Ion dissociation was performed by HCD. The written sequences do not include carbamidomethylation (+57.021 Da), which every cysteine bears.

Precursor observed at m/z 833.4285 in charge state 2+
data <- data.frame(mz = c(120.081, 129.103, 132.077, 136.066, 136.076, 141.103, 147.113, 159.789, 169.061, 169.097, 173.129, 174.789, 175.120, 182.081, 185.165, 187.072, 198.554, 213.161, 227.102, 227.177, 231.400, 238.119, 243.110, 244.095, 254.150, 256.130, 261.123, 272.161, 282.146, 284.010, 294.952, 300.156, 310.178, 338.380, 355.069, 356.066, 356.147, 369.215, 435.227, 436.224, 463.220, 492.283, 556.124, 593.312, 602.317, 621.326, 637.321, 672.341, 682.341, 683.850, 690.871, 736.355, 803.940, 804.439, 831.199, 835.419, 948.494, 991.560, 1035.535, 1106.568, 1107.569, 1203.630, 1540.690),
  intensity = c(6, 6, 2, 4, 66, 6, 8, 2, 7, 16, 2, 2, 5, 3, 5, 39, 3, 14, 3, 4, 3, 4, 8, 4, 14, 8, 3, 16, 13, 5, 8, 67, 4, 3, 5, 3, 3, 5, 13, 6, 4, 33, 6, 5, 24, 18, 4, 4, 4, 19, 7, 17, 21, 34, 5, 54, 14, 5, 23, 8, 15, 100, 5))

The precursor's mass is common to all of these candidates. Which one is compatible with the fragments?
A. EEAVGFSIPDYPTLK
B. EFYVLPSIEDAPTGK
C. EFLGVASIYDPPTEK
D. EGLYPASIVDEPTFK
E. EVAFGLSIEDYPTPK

D, that is, EGLYPASIVDEPTFK. Per candidate, the matched b and y ions number 1 for A, 1 for B, 1 for C, 13 for D and 3 for E.

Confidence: high, 99%
Matched peaks:
y1: 147.113
y4: 492.283
y5: 621.326
y6: 736.355
y7: 835.419
y9: 1035.535
y10: 1106.568
y11: 1203.630
y11++: 602.317
y12++: 683.850
b2: 187.072
b3: 300.156
b4: 463.220
y1-H2O: 129.103
y11-H2O++: 593.312
b2-H2O: 169.061
b3-H2O: 282.146
a3: 272.161
a4: 435.227
int(PA-CO): 141.103
int(PA): 169.097
int(IV-CO): 185.165
int(IV): 213.161
int(EP): 227.102
int(PAS-H2O): 238.119
int(PAS): 256.130
int(YP): 261.123
int(PASI): 369.215
imm F: 120.081
imm Y: 136.076